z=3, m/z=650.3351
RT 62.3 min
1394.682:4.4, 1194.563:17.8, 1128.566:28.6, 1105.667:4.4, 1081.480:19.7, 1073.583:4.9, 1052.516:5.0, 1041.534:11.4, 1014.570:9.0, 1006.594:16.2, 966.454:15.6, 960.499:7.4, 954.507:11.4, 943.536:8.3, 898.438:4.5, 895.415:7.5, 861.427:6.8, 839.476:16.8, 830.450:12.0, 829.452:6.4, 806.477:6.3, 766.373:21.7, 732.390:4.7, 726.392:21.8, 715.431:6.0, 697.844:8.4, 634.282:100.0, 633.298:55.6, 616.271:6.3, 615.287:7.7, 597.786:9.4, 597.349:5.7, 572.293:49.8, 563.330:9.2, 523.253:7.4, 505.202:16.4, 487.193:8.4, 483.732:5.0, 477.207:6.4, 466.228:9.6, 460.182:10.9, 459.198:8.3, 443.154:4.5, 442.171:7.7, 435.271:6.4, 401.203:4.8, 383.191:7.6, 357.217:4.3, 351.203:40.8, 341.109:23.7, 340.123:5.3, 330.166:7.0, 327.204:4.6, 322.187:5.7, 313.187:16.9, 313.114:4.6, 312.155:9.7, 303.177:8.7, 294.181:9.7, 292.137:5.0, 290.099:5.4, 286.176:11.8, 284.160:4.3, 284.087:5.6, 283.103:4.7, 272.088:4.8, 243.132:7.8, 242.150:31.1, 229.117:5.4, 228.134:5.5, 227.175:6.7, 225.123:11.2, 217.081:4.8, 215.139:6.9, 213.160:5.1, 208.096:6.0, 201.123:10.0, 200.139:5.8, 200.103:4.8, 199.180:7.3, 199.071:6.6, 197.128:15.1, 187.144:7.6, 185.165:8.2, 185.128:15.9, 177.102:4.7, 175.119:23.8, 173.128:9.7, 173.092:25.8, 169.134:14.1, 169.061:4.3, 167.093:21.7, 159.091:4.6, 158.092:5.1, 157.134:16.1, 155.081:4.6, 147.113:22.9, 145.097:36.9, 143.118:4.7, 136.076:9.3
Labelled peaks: y1 +R (175.119); y4 +PNW (572.293); y5 +H(cam) (766.373); y6 +E (895.415); y7 +A (966.454); y7^2+ (483.732); y8 +D (1081.480); y9 +L (1194.563); y9^2+ (597.786); y11 +SI (1394.682); y11^2+ (697.844); b2 +IQ (242.150); b3 +A (313.187); y1-17 (158.092); b2-17 (225.123); internal-LES-18 (312.155); internal-LES (330.166); internal-ALES (401.203); imm. W (159.091)
Candidate: IQALESILDAEH(cam)PNWR - 0.90
Modifications: carbamidomethylation on H12; Molecular formula: C86H133N25O27; Precursor error: +1.6 ppm; Share of listed intensity explained: 23%; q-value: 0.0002; Protein: Phage shock protein B (pspB, P0AFN1); Location: 57-72; Species: Escherichia coli; Order taken from the database: I1-Q2, L4-E5, S6-I7, P13-W15

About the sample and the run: Sample: Escherichia coli. For digestion, trypsin was used. Spectra from Q Exactive, fragmentation method HCD.